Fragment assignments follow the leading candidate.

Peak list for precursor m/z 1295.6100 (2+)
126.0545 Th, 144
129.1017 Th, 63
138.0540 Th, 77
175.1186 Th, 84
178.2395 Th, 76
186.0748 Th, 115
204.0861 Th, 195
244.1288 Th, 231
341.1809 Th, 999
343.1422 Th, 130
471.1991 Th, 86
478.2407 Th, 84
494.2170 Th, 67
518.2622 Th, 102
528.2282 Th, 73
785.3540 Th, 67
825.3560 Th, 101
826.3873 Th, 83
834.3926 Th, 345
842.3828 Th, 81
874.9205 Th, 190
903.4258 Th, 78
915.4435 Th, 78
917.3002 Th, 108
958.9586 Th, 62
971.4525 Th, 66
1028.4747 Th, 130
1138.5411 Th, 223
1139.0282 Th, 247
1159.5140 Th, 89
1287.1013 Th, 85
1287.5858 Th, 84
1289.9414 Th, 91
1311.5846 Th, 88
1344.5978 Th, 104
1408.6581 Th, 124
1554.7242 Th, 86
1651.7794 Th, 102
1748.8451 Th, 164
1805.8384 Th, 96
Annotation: 244.1288 is y2, 341.1809 is y3, 343.1422 is int. NPM, 471.1991 is int. PMNQ, 478.2407 is y4, 494.2170 is int. HPMQ, 785.3540 is b7, 825.3560 is b8-NH3, 826.3873 is y15++, 834.3926 is y7, 842.3828 is b8, 874.9205 is y16++, 903.4258 is y17++, 958.9586 is y18-NH3++, 971.4525 is y8, 1028.4747 is y9, 1138.5411 is y21++, 1159.5140 is y10, 1287.1013 is precursor-NH3++, 1287.5858 is y11, 1344.5978 is y12, 1554.7242 is y14, 1651.7794 is y15, 1748.8451 is y16, 1805.8384 is y17
Top candidate: SLNPMNQGPPPIGQMGHPMQHPPQ
ID confidence: 99%
PTMs: none | Formula: C111H172N34O32S3 | Calculated mass: 2589.2039 Da | Share of listed intensity explained: 70% | Protein match: Hepatocyte growth factor-regulated tyrosine kinase substrate (LOC103509025, A0A3Q0ISM2) | Location: 376-399 | Neutral mass: 2589.205 Da

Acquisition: The biological source of the sample is Diaphorina citri. The analysis was done without digesting the sample with a protease. Mass spectrometer used: Orbitrap Fusion Lumos.